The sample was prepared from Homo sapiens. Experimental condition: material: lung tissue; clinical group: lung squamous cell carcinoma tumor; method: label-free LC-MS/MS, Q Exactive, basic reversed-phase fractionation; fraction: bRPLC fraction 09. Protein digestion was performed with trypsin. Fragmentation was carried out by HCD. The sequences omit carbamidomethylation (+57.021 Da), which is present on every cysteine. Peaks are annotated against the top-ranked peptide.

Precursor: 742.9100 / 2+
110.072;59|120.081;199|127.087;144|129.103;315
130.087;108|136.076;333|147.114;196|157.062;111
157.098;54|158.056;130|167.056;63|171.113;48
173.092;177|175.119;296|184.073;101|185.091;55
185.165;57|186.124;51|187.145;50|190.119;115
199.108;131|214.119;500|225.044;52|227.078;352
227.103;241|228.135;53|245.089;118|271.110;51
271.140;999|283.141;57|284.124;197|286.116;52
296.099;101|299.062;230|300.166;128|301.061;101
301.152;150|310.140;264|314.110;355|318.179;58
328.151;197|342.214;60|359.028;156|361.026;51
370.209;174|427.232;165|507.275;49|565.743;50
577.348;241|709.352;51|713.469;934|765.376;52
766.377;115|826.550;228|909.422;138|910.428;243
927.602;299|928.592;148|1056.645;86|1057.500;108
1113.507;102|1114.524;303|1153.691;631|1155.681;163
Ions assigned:
y1+	175.119
y6+	713.469
y7+	826.550
y8+	927.602
y9+	1056.645
y10+	1153.691
y10++	577.348
b2+	158.056
b3+	245.089
b3-H2O+	227.078
b4-H2O+	314.110
PET-H2O internal	310.140
PET internal	328.151
Putative peptide: [+43.0058]-GGSSPETLPSLLKR
ID confidence: firm
Calculated mass: 1483.7995 Da
Matched intensity: 36%
Protein match: Microtubule-actin cross-linking factor 1, isoforms 1/2/3/4/5 (MACF1, Q9UPN3)
Position in protein: 3911-3924
Measured neutral mass: 1483.805 Da